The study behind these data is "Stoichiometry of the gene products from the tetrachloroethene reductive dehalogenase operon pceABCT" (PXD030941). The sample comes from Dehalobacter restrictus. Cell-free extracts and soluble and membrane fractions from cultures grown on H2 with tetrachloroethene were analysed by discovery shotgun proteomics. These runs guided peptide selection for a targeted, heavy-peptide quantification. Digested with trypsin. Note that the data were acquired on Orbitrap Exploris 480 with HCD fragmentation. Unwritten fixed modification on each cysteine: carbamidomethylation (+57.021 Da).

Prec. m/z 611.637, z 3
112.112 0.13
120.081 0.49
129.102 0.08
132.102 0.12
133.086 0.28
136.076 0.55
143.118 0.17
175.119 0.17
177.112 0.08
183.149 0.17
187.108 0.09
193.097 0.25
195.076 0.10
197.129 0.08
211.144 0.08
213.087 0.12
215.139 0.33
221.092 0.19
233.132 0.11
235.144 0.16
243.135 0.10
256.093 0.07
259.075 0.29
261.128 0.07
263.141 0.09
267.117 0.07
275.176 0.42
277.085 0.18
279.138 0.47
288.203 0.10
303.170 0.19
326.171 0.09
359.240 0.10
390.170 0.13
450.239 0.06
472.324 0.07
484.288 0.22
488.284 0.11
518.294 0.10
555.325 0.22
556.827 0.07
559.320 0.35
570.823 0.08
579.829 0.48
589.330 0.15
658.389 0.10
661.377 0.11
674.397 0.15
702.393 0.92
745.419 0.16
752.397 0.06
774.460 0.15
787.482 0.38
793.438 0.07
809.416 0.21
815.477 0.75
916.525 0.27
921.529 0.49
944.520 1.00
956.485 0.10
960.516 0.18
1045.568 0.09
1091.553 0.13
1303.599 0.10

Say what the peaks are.
m/z 175.12: y1 +R
m/z 288.20: y2 +L
m/z 518.29: y4 +TE
m/z 589.33: y5 +A
m/z 752.40: y6 +Y
m/z 809.42: y7 +G
m/z 956.49: y8 +F
m/z 1303.60: y11 +SEM
m/z 221.09: b2 +GY
m/z 193.10: a2
m/z 120.08: imm(F)
m/z 136.08: imm(Y)

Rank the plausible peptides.
1) GYVPLSEMFGYATELR [99%]
Another precursor seems to contribute: LRVDAFLEM[+15.9949]L [z=2] - y1 132.10, y2 279.14, b4 484.29, b5 555.33, b6 702.39, b7 815.48, b8 944.52, b9 1091.55